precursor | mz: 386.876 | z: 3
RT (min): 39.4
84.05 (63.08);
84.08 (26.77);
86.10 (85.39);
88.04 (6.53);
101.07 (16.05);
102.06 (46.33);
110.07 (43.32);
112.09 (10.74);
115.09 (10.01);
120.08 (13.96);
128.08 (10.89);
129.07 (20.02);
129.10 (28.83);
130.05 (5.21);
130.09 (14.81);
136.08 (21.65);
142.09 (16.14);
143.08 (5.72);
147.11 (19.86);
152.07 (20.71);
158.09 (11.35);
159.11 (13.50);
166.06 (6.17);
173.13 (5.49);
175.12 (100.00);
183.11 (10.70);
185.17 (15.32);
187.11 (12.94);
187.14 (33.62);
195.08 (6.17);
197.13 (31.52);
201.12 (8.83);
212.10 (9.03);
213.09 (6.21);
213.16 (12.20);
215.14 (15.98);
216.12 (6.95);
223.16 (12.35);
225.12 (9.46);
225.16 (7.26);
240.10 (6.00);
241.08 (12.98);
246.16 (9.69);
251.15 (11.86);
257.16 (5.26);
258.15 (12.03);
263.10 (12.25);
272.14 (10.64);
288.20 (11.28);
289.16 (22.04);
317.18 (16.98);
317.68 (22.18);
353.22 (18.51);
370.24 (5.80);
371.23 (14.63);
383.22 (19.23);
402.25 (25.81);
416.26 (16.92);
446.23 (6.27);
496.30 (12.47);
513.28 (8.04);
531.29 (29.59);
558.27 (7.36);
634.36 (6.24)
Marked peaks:
immonium E-H2O 84.05
immonium L/I 86.10
immonium Q 101.07
immonium E 102.06
immonium R-NH3 112.09
y1-NH3 158.09
a1 159.11
y1 175.12
b2 258.15
y2-NH3 272.14
y2 289.16
b3-H2O 353.22
b3 371.23
y3 402.25
y4-H2O 513.28
y4 531.29
Top hit: K(+58.01)ALQEELNR (confidence 70%)
Precursor neutral mass: 1157.606 Da

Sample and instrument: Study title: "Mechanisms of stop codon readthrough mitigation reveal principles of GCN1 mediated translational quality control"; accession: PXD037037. Organisms in this study: Caenorhabditis elegans and Homo sapiens. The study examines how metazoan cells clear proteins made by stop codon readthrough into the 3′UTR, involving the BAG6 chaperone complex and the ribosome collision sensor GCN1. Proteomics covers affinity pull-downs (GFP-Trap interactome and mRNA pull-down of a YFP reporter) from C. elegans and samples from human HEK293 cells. Protease: trypsin. Instrument: Q Exactive HF; fragmentation: HCD.